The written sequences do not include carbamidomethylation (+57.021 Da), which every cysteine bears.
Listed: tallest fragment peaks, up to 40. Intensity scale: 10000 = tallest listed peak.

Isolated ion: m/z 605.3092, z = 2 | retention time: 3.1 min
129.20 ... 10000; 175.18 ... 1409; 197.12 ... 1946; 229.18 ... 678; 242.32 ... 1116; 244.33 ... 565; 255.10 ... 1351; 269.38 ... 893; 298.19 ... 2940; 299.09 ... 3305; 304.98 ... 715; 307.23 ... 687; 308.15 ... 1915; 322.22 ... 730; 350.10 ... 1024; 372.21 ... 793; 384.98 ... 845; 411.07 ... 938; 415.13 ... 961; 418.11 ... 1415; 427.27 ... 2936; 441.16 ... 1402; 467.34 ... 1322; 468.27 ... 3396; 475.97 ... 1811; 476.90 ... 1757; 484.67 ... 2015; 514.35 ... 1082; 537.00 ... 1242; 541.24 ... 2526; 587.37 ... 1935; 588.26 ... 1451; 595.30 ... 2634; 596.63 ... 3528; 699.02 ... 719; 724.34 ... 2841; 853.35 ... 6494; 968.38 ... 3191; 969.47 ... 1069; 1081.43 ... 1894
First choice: KLDEEYKER
Conf.: confident
Mods: none
Theoretical neutral mass: 1208.6037 Da
Mass error: +0.1 ppm
Residues whose order the peaks leave open: Y6-E8
Peak assignments:
853.35  y6
596.63  precursor-H2O++
468.27  b4-H2O
299.09  b5-H2O++
968.38  y7
298.19  y4++
427.27  y6++
724.34  y5
595.30  y4
541.24  y8++
484.67  y7++
308.15  b5++
1081.43  y8
175.18  y1
242.32  b2
969.47  y7 13C
415.13  y3-NH3

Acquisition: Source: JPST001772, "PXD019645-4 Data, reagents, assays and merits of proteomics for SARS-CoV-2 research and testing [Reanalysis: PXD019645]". Peptides were produced with trypsin as the protease. The instrument in this experiment was Orbitrap Fusion Lumos. Fragment masses are of low resolution, good to about 0.5 m/z.